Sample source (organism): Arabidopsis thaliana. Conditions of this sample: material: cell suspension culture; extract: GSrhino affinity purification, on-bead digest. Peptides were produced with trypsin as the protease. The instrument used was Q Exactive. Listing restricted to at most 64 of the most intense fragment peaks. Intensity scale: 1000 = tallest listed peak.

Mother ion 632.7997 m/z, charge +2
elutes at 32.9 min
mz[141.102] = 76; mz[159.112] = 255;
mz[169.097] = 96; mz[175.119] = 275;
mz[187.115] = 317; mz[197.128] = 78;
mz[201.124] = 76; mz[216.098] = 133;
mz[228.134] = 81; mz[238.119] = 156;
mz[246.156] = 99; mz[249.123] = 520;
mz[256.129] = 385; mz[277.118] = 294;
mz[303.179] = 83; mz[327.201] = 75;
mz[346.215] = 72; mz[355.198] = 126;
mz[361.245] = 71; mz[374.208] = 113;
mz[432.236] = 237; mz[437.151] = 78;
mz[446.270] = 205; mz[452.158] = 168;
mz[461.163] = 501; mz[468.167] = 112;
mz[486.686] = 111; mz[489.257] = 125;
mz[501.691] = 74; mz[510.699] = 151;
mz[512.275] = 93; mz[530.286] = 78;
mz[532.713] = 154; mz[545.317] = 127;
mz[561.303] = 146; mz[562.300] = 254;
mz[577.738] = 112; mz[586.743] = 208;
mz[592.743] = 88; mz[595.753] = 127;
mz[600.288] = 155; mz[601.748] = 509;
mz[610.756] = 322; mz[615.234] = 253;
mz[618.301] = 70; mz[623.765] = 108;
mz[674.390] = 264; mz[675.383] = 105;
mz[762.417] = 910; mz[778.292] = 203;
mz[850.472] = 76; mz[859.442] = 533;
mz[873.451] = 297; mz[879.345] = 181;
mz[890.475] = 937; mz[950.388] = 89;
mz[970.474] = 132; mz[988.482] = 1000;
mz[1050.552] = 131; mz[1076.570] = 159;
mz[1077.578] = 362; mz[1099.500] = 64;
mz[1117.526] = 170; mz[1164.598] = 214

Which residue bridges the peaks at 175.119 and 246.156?
gap=71.037; residue=alanine (A); residue mass=71.037

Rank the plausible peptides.
FEEGEQIWAR
Chance of being right: 0.99

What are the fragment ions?
175.119: y1 | 246.156: y2 | 249.123: a2 | 277.118: b2 | 432.236: y3 | 545.317: y4 | 859.442: y7 | 970.474: y8-H2O | 988.482: y8 | 1117.526: y9

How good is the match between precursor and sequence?
Expected m/z 632.8015; deviation -2.8 ppm.

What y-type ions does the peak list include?
y1, y2, y3, y4, y7, y8 and y9.

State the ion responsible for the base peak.
Ion y8 is the peak at m/z 988.482: the last 8 residues (EGEQIWAR), charge 1+.

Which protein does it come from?
Small ribosomal subunit protein mS79 (rPPR3b) (At3g13160, Q9LK57), residues 228 to 237 (shared; other genes: 2).